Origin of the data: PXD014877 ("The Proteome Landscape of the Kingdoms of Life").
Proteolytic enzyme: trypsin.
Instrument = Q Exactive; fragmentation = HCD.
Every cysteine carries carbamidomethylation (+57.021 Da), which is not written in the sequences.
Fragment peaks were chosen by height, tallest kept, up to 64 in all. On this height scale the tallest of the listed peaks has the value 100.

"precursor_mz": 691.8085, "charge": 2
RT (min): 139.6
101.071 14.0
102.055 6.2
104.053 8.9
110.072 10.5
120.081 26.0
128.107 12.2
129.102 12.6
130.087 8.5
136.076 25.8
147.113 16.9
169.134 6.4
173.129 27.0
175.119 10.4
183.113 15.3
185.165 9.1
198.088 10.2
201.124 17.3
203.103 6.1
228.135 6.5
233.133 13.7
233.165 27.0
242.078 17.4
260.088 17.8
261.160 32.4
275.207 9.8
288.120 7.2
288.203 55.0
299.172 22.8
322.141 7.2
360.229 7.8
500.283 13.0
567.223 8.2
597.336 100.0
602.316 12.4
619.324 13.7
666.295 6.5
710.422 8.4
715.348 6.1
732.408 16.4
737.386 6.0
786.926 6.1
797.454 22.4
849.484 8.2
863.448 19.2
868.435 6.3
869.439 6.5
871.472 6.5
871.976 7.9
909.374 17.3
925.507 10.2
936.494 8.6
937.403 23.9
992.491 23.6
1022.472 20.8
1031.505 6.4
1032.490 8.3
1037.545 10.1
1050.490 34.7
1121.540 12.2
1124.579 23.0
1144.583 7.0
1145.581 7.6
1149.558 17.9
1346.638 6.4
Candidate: DSGMEMLCQALK, probability 0.90
Theoretical neutral mass: 1381.6040 Da
Bonds covered: 6 of 11
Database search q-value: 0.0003
Order not shown by the fragments: D1-G3, C8-L11
Fragment assignments: 147.113 = y(1); 619.324 = y(5); 732.408 = y(6); 863.448 = y(7); 992.491 = y(8); 260.088 = b(3); 129.102 = y(1)-H2O; 130.087 = y(1)-NH3; 242.078 = b(3)-H2O; 101.071 = immonium Q; 102.055 = immonium E; 104.053 = immonium M